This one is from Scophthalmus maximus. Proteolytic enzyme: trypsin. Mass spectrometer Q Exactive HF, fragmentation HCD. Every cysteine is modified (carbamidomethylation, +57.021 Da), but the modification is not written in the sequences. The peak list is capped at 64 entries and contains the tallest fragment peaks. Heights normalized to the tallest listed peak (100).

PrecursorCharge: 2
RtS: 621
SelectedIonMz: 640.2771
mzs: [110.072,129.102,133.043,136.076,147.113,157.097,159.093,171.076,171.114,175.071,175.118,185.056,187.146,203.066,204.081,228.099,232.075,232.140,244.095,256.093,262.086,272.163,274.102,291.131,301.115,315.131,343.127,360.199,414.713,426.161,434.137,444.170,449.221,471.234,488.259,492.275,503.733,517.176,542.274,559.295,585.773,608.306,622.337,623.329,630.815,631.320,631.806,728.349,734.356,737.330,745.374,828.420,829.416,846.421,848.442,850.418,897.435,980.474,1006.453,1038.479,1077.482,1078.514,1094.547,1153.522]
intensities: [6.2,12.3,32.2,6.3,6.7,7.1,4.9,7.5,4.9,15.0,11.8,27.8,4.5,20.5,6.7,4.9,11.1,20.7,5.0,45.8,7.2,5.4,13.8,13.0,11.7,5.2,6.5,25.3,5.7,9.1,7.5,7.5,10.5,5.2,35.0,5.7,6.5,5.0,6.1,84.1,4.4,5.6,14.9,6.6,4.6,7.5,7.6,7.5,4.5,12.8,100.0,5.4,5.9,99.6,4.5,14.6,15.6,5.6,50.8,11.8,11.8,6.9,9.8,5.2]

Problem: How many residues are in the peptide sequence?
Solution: 11 amino acid residues.

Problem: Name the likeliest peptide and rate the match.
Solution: {"DSACTWAQQGR": "99%"}

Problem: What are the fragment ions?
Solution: 133.043 = immonium C(cam) | 159.093 = immonium W | 175.071 = a2 | 175.118 = y1 | 185.056 = b2-H2O | 203.066 = b2 | 204.081 = int(AC-CO) | 232.075 = int(AC) | 232.140 = y2 | 256.093 = b3-H2O | 262.086 = int(CT) | 274.102 = b3 | 360.199 = y3 | 414.713 = y7-H2O 2+ | 434.137 = b4 | 471.234 = y4-NH3 | 488.259 = y4 | 503.733 = y8 2+ | 517.176 = b5-H2O | 542.274 = y5-NH3 | 559.295 = y5 | 728.349 = y6-NH3 | 745.374 = y6 | 846.421 = y7 | 1006.453 = y8 | 1077.482 = y9

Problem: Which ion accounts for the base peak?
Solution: m/z 745.374 represents y6, namely the last 6 residues (WAQQGR), charge 1+.

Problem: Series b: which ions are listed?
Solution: b2, b3 and b4.

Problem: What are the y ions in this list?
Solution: y1, y2, y3, y4, y5, y6, y7, y8 and y9.